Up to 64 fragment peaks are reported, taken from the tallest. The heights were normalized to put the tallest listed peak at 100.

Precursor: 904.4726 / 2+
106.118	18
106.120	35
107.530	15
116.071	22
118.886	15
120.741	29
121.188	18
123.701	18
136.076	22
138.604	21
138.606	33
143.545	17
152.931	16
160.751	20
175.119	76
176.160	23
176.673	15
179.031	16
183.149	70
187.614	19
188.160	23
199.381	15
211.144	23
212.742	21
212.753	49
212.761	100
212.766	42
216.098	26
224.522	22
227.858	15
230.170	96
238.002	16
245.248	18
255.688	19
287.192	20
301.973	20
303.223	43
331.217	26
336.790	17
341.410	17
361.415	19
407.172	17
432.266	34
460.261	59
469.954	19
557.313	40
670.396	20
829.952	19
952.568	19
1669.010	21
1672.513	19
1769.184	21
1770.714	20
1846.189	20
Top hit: [TMT6plex]-TEPILSQYNQTER
Chance of being right: 0.90
Also possible: none
Elemental formula: C75[13C]4H127N20[15N]O27
Calculated mass: 1806.9315 Da
Precursor mass error: -0.5 ppm
Backbone bonds with an ion: 5 of 12
From protein: RE38958p (BEST:LD13441, Q6NR30)
Neutral mass: 1806.931 Da
Order not shown by the fragments: L5-E12
Labelled peaks:
  136.076 Imm-Y
  175.119 y1
  230.170 intact tag
  303.223 a1
  331.217 b1
  432.266 a2
  460.261 b2
  557.313 b3
  670.396 b4

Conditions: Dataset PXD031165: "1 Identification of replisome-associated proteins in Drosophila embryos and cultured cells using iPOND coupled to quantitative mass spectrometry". The sample derives from Drosophila melanogaster. Sample details: material: whole embryos; time: 3-5 h after egg laying (post-MZT); extract: iPOND streptavidin pull-down of EdU-labelled nascent chromatin; multiplexed conditions: EdU pulse and thymidine chase replicates. Proteolytic enzyme: trypsin. Note that fragmentation was by HCD.